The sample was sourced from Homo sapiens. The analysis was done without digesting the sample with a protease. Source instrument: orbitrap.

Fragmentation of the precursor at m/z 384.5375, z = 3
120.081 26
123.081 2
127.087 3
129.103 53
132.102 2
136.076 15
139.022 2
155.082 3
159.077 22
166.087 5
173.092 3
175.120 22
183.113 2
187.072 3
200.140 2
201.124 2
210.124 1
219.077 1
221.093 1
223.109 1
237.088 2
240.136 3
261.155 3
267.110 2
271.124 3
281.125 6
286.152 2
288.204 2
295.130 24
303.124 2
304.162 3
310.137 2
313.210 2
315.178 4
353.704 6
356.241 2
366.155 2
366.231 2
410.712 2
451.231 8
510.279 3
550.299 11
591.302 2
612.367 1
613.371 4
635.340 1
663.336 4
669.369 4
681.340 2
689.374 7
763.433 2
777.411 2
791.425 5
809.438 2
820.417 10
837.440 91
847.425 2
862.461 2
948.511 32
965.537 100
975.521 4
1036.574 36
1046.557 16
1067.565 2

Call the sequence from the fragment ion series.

The precursor appears at m/z 384.5375 with charge 3+; its neutral mass is 1150.591 Da.

The y-ion series, read from the C-terminus, with a start of 19.018 (water plus a proton):
y1 175.120: +156.102 = R
y2 304.162: +129.042 = E
y3 451.231: +147.069 = F
y4 550.299: +99.068 = V
y6 837.440: +287.141 = a gap (could be M + R, or T + W, in either order)
y7 965.537: +128.097 = K
y8 1036.574: +71.037 = A
What remains between the final y ion and the whole peptide (MH+)? 115.02 = D

Putting the steps together: DAK(287.141 Da)VFER. This is not a full sequence.

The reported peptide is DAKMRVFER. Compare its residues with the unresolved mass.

Gap 287.141 -> MR (287.142)
The whole peptide comes to 1150.592 Da, against 1150.591 measured.

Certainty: very high
Peak annotations:
- y7, 965.54
- y6, 837.44
- y8, 1036.57
- y7-NH3, 948.51
- imm(F), 120.08
- a2, 159.08
- y1, 175.12
- y4, 550.30
- y6-NH3, 820.42
- y3, 451.23
- y5-NH3, 689.37
- y5++, 353.70
- b2, 187.07
- y2, 304.16
- y8-NH3++, 510.28
- y2-H2O, 286.15
- internal AK, 200.14
- y6-NH3++, 410.71